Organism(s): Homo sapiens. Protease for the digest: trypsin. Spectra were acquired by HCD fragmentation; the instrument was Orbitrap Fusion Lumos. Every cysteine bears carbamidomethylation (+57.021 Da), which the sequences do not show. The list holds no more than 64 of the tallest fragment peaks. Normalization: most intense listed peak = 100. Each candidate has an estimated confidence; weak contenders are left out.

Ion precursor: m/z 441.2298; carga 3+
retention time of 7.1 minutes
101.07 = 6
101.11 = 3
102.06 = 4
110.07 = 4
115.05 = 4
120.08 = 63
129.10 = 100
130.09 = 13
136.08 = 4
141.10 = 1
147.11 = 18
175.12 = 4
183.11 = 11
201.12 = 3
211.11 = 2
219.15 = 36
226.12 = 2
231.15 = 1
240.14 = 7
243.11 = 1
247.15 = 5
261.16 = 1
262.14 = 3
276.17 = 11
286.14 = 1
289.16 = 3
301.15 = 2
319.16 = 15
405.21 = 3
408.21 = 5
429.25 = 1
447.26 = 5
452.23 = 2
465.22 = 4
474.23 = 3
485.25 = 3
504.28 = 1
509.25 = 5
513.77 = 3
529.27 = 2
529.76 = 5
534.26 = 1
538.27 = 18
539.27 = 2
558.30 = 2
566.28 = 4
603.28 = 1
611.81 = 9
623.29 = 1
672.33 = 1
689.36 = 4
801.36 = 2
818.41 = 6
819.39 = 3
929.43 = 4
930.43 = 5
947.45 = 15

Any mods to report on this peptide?
No, none.

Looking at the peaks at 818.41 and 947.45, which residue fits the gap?
They sit 129.04 apart, and that matches glutamate (E) (residue mass 129.04).

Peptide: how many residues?
It has 11 residues.

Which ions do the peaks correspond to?
- 101.07: Q immonium
- 101.11: K immonium
- 102.06: E immonium
- 120.08: F immonium
- 129.10: y1-H2O
- 130.09: y1-NH3
- 147.11: y1
- 219.15: a2
- 243.11: internal-NQ
- 247.15: b2
- 262.14: y2
- 276.17: internal-FK
- 301.15: y3-H2O
- 319.16: y3
- 405.21: internal-FKE
- 408.21: y10^3+
- 429.25: y4-H2O
- 447.26: y4
- 465.22: y8-H2O^2+
- 474.23: y8^2+
- 504.28: b4
- 529.27: y9-H2O^2+
- 529.76: y9-NH3^2+
- 534.26: internal-FKEE
- 538.27: y9^2+
- 558.30: y5-NH3
- 611.81: y10^2+
- 672.33: y6-NH3
- 689.36: y6
- 818.41: y7
- 929.43: y8-H2O
- 930.43: y8-H2O isotope
- 947.45: y8

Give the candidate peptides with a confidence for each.
1. VFKEENQKGDK (prob. 99%)